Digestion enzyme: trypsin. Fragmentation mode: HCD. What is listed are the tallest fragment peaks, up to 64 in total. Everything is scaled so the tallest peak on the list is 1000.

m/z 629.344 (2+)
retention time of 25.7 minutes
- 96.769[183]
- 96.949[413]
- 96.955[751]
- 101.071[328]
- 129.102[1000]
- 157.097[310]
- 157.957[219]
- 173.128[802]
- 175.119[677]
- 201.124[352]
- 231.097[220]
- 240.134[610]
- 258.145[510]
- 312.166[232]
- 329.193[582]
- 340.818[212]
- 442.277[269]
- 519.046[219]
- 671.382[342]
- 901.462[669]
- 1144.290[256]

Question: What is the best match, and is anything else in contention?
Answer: GVTVTETQLPGR 0.99

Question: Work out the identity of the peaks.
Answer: a2 (129.102), internal VT-CO (173.128), y1 (175.119), y8 (901.462), b3-H2O (240.134), y3 (329.193), b3 (258.145), internal VT (201.124), y6 (671.382), imm(Q) (101.071), b2 (157.097), y4 (442.277), y3-NH3 (312.166), internal TE (231.097)

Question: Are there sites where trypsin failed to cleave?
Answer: No.